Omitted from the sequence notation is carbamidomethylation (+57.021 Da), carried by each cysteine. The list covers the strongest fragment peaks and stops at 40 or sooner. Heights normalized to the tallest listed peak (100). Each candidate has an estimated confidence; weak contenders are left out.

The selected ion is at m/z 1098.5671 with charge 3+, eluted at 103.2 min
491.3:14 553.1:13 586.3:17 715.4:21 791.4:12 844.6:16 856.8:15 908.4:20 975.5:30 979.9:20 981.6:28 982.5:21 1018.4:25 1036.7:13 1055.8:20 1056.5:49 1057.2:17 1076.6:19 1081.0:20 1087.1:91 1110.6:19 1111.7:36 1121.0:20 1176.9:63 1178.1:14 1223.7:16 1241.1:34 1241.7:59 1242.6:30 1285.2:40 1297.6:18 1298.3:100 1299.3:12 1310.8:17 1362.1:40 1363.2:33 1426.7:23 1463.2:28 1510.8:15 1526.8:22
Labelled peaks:
* 586.3 = y5
* 715.4 = y6 +E
* 844.6 = y7 +E
* 981.6 = y8 +H
* 491.3 = y8^2+
* 1110.6 = y9 +E
* 1223.7 = y10 +L
* 1310.8 = y11 +S
* 1510.8 = y13 +EA
* 791.4 = y14^2+ +A
* 1056.5 = y19^2+
* 1121.0 = y20^2+ +Q[Deamidated]
* 1176.9 = y21^2+ +L
* 1241.7 = y22^2+ +E
* 1298.3 = y23^2+ +L
* 1362.1 = y24^2+ +K
* 975.5 = y26^3+ +AE
* 1526.8 = y27^2+ +E
* 1018.4 = y27^3+
* 856.8 = b15^2+
* 1111.7 = y20-18^2+
* 1426.7 = y25^2+ or a13
* 982.5 = y8 M+1
Call: QLEAEKLELQ[Deamidated]SALEEAEASLEHEEGKILR (0.70) / QLEAEKLELQSALEEAEASLEHEEGKILR isolated at M+1 (0.10)
Measured neutral mass: 3292.679 Da

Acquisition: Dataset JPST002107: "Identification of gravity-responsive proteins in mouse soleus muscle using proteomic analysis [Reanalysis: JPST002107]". This sample is of Mus musculus origin. The protease here was trypsin. Instrument used: LTQ Orbitrap Elite. Fragmentation used: CID. The fragment scans are low resolution (about ±0.5 m/z).